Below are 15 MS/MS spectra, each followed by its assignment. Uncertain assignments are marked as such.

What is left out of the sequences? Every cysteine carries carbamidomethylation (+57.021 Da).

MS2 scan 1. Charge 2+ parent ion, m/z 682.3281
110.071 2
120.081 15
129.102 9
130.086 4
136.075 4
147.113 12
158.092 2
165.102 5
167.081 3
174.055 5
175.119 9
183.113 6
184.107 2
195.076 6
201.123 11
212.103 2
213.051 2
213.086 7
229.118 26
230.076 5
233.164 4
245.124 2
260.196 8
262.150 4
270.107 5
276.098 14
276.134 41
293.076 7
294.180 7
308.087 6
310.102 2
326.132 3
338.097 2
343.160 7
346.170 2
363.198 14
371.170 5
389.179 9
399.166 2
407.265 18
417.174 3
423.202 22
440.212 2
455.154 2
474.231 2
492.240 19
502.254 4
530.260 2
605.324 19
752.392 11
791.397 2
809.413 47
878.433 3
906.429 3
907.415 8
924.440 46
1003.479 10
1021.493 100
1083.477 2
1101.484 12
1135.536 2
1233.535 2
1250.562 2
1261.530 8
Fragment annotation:
* 175.12 = y1 +R
* 262.15 = y2 +S
* 363.20 = y3 +T
* 492.24 = y4 +E
* 605.32 = y5 +I
* 752.39 = y6 +F
* 809.41 = y7 +G
* 924.44 = y8 +N(+0.98)
* 1021.49 = y9 +P
* 1135.54 = y10 +N
* 1250.56 = y11 +D
* 229.12 = b2 +LD
* 343.16 = b3 +N
* 440.21 = b4 +P
* 158.09 = y1-NH3
* 245.12 = y2-NH3
* 346.17 = y3-NH3
* 474.23 = y4-H2O
* 791.40 = y7-H2O
* 906.43 = y8-H2O
* 907.42 = y8-NH3
* 1003.48 = y9-H2O
* 1233.54 = y11-NH3
* 326.13 = b3-NH3
* 201.12 = a2
* 184.11 = int NP-CO
* 212.10 = int NP
* 213.09 = int PN(+0.98)
* 230.08 = int DN
* 270.11 = int PN(+0.98)G
* 417.17 = int PN(+0.98)GF
* 530.26 = int PN(+0.98)GFI
* 120.08 = imm. F
Peptide call: LDNPN(+0.98)GFIETSR, 99%
Mods: deamidation on N5 | Explained intensity: 63%

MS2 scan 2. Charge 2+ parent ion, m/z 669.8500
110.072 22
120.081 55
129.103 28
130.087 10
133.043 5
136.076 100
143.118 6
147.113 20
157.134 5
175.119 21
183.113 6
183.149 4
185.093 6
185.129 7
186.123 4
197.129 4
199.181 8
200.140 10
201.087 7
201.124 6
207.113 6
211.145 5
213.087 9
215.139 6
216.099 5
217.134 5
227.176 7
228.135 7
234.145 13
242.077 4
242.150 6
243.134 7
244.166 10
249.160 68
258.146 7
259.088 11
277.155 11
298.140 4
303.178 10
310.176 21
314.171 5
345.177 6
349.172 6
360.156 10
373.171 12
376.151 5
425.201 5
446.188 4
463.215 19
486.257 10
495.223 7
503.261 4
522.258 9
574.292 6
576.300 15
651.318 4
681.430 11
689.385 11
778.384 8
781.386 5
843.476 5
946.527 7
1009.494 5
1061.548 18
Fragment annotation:
* 147.11 = y1 +K
* 234.15 = y2 +S
* 349.17 = y3 +D
* 463.22 = y4 +N
* 576.30 = y5 +I
* 689.39 = y6 +L
* 946.53 = y9 +SGL
* 1061.55 = y10 +D
* 277.16 = b2 +YI
* 129.10 = y1-H2O
* 130.09 = y1-NH3
* 446.19 = y4-NH3
* 249.16 = a2
* 258.15 = int SGL
* 373.17 = int IDSG
* 136.08 = imm. Y
Peptide call: YIDSGLLINDSK with an M+1 precursor, 99%
Mods: none | Explained intensity: 46%

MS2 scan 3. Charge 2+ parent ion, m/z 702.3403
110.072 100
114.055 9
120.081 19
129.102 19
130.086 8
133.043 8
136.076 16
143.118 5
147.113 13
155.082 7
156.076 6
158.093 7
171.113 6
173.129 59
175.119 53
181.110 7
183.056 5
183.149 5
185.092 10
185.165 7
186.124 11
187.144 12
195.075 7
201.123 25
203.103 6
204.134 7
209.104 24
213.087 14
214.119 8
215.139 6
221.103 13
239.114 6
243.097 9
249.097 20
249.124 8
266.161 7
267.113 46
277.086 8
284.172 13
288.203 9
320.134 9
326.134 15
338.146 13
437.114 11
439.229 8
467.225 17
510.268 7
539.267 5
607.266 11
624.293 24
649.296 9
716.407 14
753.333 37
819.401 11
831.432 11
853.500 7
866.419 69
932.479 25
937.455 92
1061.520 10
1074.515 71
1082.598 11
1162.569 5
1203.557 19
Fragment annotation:
* 175.12 = y1 +R
* 624.29 = y4 +W(+3.99)CV
* 753.33 = y5 +E
* 866.42 = y6 +I
* 937.46 = y7 +A
* 1074.52 = y8 +H
* 1203.56 = y9 +E
* 201.12 = b2 +SI
* 467.23 = b4 +EH
* 158.09 = y1-NH3
* 607.27 = y4-NH3
* 173.13 = a2
* 439.23 = a4
* 181.11 = int HA-CO
* 209.10 = int HA
* 320.13 = int EHA-H2O
* 338.15 = int EHA
* 110.07 = imm. H
* 133.04 = imm. C(cam)
Peptide call: SIEHAIEW(+3.99)CVR, 90%
Mods: oxidation to kynurenine on W8 | Explained intensity: 57%

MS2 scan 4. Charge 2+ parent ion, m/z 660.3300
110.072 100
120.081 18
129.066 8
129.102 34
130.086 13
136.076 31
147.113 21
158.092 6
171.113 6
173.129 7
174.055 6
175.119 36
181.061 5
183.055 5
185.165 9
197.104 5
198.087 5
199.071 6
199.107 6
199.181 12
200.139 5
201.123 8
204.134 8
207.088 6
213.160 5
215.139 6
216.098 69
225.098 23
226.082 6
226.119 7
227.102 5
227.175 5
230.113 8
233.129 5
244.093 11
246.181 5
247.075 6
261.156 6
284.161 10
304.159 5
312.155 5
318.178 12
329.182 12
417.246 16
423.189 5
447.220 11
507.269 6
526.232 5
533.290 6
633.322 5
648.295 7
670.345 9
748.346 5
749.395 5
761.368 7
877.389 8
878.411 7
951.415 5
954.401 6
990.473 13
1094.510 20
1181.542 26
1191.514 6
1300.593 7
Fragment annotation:
* 147.11 = y1 +K
* 261.16 = y2 +N
* 318.18 = y3 +G
* 417.25 = y4 +V
* 633.32 = y6 +TD
* 748.35 = y7 +D
* 877.39 = y8 +E
* 990.47 = y9 +L
* 216.10 = b2 +TN
* 329.18 = b3 +I
* 129.10 = y1-H2O
* 130.09 = y1-NH3
* 198.09 = b2-H2O
* 199.07 = b2-NH3
* 312.16 = b3-NH3
Peptide call: TNILEDTDVGNK with an M+1 precursor, 99%
Mods: none | Explained intensity: 30%

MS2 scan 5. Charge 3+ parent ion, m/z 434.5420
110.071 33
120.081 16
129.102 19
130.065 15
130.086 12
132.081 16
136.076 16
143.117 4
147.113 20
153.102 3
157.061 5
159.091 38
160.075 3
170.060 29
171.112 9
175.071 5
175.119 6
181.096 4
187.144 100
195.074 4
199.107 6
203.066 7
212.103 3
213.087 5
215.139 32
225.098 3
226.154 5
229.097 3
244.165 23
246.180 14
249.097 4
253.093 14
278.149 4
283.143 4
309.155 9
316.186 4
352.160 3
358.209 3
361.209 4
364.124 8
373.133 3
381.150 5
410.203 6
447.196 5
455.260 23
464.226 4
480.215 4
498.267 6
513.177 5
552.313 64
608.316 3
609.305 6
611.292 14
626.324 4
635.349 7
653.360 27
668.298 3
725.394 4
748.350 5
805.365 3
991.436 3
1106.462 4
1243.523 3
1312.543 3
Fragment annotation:
* 147.11 = y1 +K
* 246.18 = y2 +V
* 361.21 = y3 +D
* 498.27 = y4 +H
* 626.32 = y5 +Q
* 725.39 = y6 +V
* 129.10 = y1-H2O
* 130.09 = y1-NH3
* 608.32 = y5-H2O
* 110.07 = imm. H
* 159.09 = imm. W
Peptide call: WSDSTVQHDVK, 99%
Mods: none | Explained intensity: 22%

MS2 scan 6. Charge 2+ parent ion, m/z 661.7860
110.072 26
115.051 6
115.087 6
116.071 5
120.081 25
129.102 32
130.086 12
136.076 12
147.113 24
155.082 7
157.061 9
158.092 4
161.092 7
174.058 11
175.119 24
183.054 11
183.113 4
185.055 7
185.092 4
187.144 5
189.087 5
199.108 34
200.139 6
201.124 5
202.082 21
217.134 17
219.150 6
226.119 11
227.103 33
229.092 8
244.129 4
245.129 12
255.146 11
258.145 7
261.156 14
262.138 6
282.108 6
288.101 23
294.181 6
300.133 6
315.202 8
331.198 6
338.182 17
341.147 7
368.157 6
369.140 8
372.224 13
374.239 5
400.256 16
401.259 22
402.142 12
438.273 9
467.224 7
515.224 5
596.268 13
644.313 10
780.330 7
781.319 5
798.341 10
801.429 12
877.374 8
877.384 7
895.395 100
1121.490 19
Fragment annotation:
* 175.12 = y1 +R
* 338.18 = y2 +Y
* 467.22 = y3 +E
* 596.27 = y4 +E
* 798.34 = y5 +W(+15.99)
* 895.40 = y6 +P
* 1121.49 = y8 +PE
* 202.08 = b2 +SN
* 158.09 = y1-NH3
* 780.33 = y5-H2O
* 781.32 = y5-NH3
* 877.38 = y6-H2O
* 185.06 = b2-NH3
* 282.11 = b3-NH3
* 341.15 = int NPE
* 136.08 = imm. Y
Peptide call: SNPEPW(+15.99)EEYR, 75%

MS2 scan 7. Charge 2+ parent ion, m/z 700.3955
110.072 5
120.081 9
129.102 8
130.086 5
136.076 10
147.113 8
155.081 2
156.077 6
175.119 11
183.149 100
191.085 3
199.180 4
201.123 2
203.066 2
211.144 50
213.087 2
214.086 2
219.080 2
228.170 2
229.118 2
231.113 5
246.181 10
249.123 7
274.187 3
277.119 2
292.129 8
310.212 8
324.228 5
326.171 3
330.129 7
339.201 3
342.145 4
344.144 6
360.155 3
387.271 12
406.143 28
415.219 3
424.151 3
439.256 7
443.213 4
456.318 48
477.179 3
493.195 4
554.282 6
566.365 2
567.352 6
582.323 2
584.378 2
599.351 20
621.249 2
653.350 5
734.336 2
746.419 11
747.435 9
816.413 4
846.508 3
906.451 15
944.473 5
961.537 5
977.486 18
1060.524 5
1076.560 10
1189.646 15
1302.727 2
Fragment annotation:
* 147.11 = y1 +K
* 246.18 = y2 +V
* 456.32 = y4 +PL
* 584.38 = y5 +Q
* 747.44 = y6 +Y
* 846.51 = y7 +V
* 961.54 = y8 +D
* 1076.56 = y9 +D
* 1189.65 = y10 +L
* 1302.73 = y11 +I
* 211.14 = b2 +PI
* 324.23 = b3 +L
* 439.26 = b4 +D
* 554.28 = b5 +D
* 653.35 = b6 +V
* 816.41 = b7 +Y
* 944.47 = b8 +Q
* 129.10 = y1-H2O
* 130.09 = y1-NH3
* 228.17 = y2-H2O
* 567.35 = y5-NH3
* 183.15 = a2
* 201.12 = int LD-CO
* 229.12 = int LD
* 292.13 = int YQ
* 310.21 = int PLV
* 330.13 = int DDV
* 339.20 = int QPL
* 344.14 = int LDD
* 443.21 = int LDDV
* 493.20 = int DDVY
* 136.08 = imm. Y
Peptide call: PILDDVYQPLVK, 99%
Mods: none | Explained intensity: 64%

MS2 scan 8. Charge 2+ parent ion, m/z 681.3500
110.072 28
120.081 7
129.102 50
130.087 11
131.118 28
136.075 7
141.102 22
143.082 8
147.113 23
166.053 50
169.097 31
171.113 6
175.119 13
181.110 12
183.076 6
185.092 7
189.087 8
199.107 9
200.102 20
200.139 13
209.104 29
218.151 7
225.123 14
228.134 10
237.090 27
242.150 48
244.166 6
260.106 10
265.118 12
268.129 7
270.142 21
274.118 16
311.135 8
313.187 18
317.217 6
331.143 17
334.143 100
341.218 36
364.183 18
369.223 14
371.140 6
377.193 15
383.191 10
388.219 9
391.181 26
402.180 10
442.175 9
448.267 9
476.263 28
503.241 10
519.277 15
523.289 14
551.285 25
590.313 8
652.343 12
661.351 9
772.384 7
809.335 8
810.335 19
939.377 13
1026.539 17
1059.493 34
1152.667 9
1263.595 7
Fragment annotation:
* 391.18 = y4
* 519.28 = y5 +K
* 590.31 = y6 +A
* 661.35 = y7 +A
* 242.15 = b2 +LQ
* 313.19 = b3 +A
* 189.09 = y2-H2O
* 772.38 = y8-NH3
* 225.12 = b2-NH3
Peptide call: LQAQMQAAKPSTS with an M+1 precursor, 90%
Mods: none | Explained intensity: 14% | Protein's organism: Spodoptera frugiperda

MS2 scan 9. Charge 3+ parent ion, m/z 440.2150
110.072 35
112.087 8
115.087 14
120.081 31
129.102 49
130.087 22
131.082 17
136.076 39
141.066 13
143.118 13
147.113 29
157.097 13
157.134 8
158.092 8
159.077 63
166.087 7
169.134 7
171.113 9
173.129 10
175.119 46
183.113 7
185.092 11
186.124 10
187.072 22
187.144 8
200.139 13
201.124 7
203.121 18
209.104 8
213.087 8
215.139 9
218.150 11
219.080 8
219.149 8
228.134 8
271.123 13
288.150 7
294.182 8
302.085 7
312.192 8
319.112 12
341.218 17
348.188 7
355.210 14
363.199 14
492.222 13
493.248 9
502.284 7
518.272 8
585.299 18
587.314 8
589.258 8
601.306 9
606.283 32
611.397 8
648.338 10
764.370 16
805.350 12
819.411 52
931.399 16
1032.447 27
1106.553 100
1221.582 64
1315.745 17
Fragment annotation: -
Peptide call: unknown

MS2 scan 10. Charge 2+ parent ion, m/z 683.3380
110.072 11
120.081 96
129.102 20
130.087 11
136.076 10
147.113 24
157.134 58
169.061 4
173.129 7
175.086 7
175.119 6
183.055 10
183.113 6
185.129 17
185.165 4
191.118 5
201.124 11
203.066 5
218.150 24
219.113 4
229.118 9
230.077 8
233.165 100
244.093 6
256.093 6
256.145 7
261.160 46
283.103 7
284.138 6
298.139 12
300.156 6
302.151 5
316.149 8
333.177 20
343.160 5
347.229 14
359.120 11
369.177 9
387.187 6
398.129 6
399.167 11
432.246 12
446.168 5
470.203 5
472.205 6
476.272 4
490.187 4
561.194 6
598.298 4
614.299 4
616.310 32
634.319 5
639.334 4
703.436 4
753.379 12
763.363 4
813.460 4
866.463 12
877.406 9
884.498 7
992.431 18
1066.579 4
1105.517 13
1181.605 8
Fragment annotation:
* 147.11 = y1 +K
* 218.15 = y2 +A
* 333.18 = y3 +D
* 432.25 = y4 +V
* 634.32 = y5 +W(+15.99)
* 763.36 = y6 +E
* 877.41 = y7 +N
* 992.43 = y8 +D
* 1105.52 = y9 +I
* 261.16 = b2 +LF
* 129.10 = y1-H2O
* 130.09 = y1-NH3
* 201.12 = y2-NH3
* 316.15 = y3-NH3
* 616.31 = y5-H2O
* 233.17 = a2
* 229.12 = int ID
* 230.08 = int DN
* 244.09 = int NE
* 302.15 = int W(+15.99)V
* 343.16 = int IDN
* 359.12 = int DNE
* 446.17 = int NEW(+15.99)
* 472.21 = int IDNE
* 561.19 = int DNEW(+15.99)
* 120.08 = imm. F
Peptide call: LFIDNEW(+15.99)VDAK, 90%
Mods: oxidation on W7 | Explained intensity: 61%

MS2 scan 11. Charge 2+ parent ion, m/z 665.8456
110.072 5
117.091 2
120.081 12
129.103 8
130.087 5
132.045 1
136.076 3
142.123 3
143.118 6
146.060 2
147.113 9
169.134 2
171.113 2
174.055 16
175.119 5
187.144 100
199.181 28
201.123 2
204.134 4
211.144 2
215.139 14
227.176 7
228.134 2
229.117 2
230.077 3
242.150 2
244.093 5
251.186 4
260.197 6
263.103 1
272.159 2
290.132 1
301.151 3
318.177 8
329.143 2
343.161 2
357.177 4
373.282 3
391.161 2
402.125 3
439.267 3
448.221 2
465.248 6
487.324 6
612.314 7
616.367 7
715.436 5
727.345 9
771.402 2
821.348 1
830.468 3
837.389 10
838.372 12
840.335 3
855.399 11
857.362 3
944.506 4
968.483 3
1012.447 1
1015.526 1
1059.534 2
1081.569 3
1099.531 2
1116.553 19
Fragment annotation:
* 147.11 = y1 +K
* 260.20 = y2 +L
* 373.28 = y3 +L
* 487.32 = y4 +N
* 616.37 = y5 +E
* 715.44 = y6 +V
* 830.47 = y7 +D
* 944.51 = y8 +N
* 1059.53 = y9 +D
* 1116.55 = y10 +G
* 215.14 = b2 +TL
* 272.16 = b3 +G
* 129.10 = y1-H2O
* 130.09 = y1-NH3
* 1099.53 = y10-NH3
* 187.14 = a2
* 143.12 = int LG-CO
* 171.11 = int LG
* 199.18 = int LL-CO
* 201.12 = int VE-CO
* 227.18 = int LL
* 228.13 = int NL
* 229.12 = int VE
* 230.08 = int DN
* 244.09 = int EN
* 329.14 = int NDV
* 343.16 = int VEN
* 357.18 = int ENL
* 402.13 = int GDND
Peptide call: TLGDNDVENLLK, 99%
Mods: none | Explained intensity: 63%

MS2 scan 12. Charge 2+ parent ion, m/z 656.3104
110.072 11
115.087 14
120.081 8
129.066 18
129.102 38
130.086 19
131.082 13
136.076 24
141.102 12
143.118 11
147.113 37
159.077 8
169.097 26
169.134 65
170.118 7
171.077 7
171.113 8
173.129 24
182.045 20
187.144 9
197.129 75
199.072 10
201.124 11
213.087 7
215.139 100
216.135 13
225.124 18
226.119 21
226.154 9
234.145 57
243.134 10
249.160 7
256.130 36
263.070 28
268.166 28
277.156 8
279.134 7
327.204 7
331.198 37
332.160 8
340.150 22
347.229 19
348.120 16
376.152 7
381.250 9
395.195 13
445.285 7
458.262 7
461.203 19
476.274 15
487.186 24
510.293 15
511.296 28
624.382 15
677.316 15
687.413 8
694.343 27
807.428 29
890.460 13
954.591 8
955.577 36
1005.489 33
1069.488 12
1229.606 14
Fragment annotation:
* 147.11 = y1 +K
* 234.15 = y2 +S
* 347.23 = y3 +I
* 476.27 = y4 +E
* 694.34 = y5 +W(+31.99)
* 807.43 = y6 +L
* 1069.49 = y8 +DM(+15.99)
* 243.13 = b2 +EI
* 129.10 = y1-H2O
* 130.09 = y1-NH3
* 216.14 = y2-H2O
* 458.26 = y4-H2O
* 677.32 = y5-NH3
* 890.46 = y7-CH4SO
* 1005.49 = y8-CH4SO
* 225.12 = b2-H2O
* 340.15 = b3-H2O
* 487.19 = b4-H2O
* 215.14 = a2
* 376.15 = int IDM(+15.99)
* 461.20 = int LW(+31.99)E
Peptide call: EIDM(+15.99)LW(+31.99)EISK, 90%
Mods: oxidation on M4 and dioxidation on W6 | Explained intensity: 41%

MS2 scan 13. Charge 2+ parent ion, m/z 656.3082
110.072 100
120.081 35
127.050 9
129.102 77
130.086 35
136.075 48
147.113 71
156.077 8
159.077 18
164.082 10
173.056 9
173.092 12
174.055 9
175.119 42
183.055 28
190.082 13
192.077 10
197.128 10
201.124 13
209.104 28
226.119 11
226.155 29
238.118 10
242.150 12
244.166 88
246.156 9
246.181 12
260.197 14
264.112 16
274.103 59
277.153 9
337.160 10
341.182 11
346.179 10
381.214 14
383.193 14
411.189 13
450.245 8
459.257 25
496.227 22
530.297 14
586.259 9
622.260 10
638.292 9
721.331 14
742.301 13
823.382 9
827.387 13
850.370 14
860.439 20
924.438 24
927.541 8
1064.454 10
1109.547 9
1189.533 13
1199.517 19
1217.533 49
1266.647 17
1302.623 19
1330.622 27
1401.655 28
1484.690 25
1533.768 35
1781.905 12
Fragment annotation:
* 147.11 = y1 +K
* 260.20 = y2 +L
* 823.38 = y7
* 924.44 = y8 +T
* 159.08 = b2 +TG
* 274.10 = b3 +D
* 129.10 = y1-H2O
* 130.09 = y1-NH3
* 860.44 = y8-CH4SO
Peptide call: TGDITEAM(+15.99)TDLK with an M+1 precursor, 90%
Mods: oxidation on M8 | Explained intensity: 23%

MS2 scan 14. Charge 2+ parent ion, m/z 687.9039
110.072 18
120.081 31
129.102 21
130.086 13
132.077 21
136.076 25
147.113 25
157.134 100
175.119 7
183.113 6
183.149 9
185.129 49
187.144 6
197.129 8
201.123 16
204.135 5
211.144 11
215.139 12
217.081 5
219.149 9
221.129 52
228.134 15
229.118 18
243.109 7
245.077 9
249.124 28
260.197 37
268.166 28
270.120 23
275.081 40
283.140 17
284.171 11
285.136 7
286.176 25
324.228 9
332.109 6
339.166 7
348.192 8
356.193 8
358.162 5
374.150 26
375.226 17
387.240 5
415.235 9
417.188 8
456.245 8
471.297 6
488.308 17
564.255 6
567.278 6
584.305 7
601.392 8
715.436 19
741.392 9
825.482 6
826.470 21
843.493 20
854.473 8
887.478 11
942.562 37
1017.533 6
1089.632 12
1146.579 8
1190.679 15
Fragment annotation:
* 147.11 = y1 +K
* 260.20 = y2 +L
* 375.23 = y3 +D
* 488.31 = y4 +L
* 601.39 = y5 +L
* 715.44 = y6 +N
* 843.49 = y7 +Q
* 942.56 = y8 +V
* 1089.63 = y9 +F
* 1190.68 = y10 +T
* 185.13 = b2 +AI
* 286.18 = b3 +T
* 129.10 = y1-H2O
* 130.09 = y1-NH3
* 825.48 = y7-H2O
* 826.47 = y7-NH3
* 268.17 = b3-H2O
* 415.24 = b4-H2O
* 157.13 = a2
* 187.14 = int IT-CO
* 197.13 = int IT-H2O
* 201.12 = int LD-CO
* 215.14 = int IT
* 221.13 = int TF-CO
* 228.13 = int VQ
* 229.12 = int LD
* 243.11 = int QN
* 249.12 = int TF
* 348.19 = int TFV
* 356.19 = int QNL
* 456.25 = int NLLD
* 120.08 = imm. F
Peptide call: AITFVQNLLDLK, 99%
Mods: none | Explained intensity: 66%

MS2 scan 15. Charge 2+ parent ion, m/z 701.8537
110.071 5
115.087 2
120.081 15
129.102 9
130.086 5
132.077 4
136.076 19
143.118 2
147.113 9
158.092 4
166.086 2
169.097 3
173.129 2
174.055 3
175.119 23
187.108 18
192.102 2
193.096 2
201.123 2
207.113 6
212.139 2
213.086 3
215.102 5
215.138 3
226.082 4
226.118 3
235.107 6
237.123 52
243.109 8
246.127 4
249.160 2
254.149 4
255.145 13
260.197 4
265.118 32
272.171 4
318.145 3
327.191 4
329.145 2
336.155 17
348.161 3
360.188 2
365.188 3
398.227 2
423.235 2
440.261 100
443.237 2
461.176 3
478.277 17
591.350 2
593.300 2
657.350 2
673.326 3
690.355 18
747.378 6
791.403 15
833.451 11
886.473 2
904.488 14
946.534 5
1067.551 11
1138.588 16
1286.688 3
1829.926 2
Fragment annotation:
* 175.12 = y1 +R
* 478.28 = y3 +LW(+3.99)
* 593.30 = y4 +D
* 690.36 = y5 +P
* 791.40 = y6 +T
* 904.49 = y7 +L
* 1067.55 = y8 +Y
* 1138.59 = y9 +A
* 265.12 = b2 +TY
* 336.16 = b3 +A
* 158.09 = y1-NH3
* 673.33 = y5-NH3
* 886.47 = y7-H2O
* 318.15 = b3-H2O
* 237.12 = a2
* 207.11 = int YA-CO
* 213.09 = int PD
* 215.14 = int LT
* 235.11 = int YA
* 136.08 = imm. Y
Peptide call: TYAYLTPDLW(+3.99)R, 90%
Mods: oxidation to kynurenine on W10 | Explained intensity: 48%

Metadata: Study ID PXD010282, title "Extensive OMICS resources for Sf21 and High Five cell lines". The study covers Spodoptera frugiperda and Trichoplusia ni. Enzymatic digestion was performed using trypsin. Where isotope peaks gave a fragment's charge, it was converted to its singly charged m/z.